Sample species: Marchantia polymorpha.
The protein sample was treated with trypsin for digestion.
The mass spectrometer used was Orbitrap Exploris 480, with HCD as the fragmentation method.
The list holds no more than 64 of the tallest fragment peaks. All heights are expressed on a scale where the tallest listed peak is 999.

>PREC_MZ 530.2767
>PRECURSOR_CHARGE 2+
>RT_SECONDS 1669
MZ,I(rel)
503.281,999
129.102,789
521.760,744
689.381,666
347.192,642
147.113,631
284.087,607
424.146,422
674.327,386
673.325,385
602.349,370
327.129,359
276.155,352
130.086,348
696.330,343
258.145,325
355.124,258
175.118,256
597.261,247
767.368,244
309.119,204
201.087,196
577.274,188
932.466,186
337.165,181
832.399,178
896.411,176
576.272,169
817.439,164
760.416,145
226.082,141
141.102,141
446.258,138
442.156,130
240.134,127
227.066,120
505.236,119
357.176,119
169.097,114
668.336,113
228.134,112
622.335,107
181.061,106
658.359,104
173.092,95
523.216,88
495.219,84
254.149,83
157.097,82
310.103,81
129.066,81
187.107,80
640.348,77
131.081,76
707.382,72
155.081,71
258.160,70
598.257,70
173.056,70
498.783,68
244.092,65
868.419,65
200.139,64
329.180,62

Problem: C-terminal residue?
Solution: K = lysine.

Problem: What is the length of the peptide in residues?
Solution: It has 11 residues.

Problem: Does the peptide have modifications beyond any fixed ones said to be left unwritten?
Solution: No modification to report.

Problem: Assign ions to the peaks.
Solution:
- 129.066: int. GA
- 129.102: y1-H2O
- 130.086: y1-NH3
- 147.113: y1
- 157.097: int. VG
- 169.097: int. SV-H2O
- 173.092: int. AE-CO
- 187.107: int. SV
- 201.087: int. AE
- 226.082: b2-NH3
- 228.134: int. GVA
- 258.145: y2-H2O
- 276.155: y2
- 329.180: y3-H2O
- 347.192: y3
- 357.176: int. GVAE
- 446.258: y4
- 503.281: y5
- 521.760: prec-NH3^2
- 597.261: b7-NH3
- 602.349: y6
- 689.381: y7
- 696.330: b8-NH3
- 760.416: y8
- 767.368: b9-NH3
- 817.439: y9
- 896.411: b10-NH3

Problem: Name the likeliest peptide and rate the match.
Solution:
1. QNGASVGVAEK 0.90

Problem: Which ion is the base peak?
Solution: The peak at m/z 503.281 is assigned to y5, which represents the last 5 residues (GVAEK), charge 1+.